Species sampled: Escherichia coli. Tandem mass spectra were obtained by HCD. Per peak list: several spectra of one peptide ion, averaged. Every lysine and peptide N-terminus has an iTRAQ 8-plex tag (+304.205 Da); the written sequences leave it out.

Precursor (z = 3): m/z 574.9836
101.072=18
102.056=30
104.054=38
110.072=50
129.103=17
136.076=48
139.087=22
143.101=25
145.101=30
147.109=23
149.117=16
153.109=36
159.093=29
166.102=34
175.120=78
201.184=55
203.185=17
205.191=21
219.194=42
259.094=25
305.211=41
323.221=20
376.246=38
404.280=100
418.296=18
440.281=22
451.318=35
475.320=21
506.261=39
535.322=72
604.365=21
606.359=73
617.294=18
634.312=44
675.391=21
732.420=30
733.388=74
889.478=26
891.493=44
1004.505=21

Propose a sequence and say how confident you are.
  VMALDGVVQTTER (0.99)

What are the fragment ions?
101.072 imm. Q; 102.056 imm. E; 104.054 imm. M; 175.120 y1+; 305.211 intact tag; 404.280 b1+; 506.261 y4+; 535.322 b2+; 606.359 b3+; 617.294 y5-NH3+; 634.312 y5+; 733.388 y6+; 889.478 y8+; 891.493 b6+; 1004.505 y9+

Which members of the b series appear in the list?
b1, b2, b3 and b6.

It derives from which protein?
Polyamine aminopropyltransferase (speE, P09158), residues 46 to 58.